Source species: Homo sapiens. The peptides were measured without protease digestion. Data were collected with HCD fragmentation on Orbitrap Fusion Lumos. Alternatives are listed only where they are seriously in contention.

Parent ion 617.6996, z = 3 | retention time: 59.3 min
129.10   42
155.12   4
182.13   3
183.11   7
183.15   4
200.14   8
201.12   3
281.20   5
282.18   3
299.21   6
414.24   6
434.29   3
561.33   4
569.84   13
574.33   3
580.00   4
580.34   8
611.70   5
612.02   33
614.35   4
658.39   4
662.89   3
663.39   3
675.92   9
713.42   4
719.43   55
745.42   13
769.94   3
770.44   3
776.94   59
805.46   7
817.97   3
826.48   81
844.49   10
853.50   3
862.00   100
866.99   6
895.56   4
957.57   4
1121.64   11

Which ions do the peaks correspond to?
658.39 = y5, 569.84 = y10++, 675.92 = y12++, 719.43 = y13++, 776.94 = y14++, 826.48 = y15++, 862.00 = y16++, 200.14 = b2, 299.21 = b3, 414.24 = b4, 614.35 = b6, 713.42 = b7, 853.50 = y7-H2O, 1121.64 = y10-NH3, 561.33 = y10-NH3++, 817.97 = y15-NH3++, 182.13 = b2-H2O, 183.11 = b2-NH3, 281.20 = b3-H2O, 282.18 = b3-NH3, 611.70 = parent-H2O+++, 612.02 = parent-NH3+++, 201.12 = internal SL

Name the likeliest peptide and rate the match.
KAVDSLVPIGRGQRELI
Est. probability: 99%

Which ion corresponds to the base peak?
Ion: y16++. m/z: 862.00. Corresponds to the last 16 residues (AVDSLVPIGRGQRELI), charge 2+.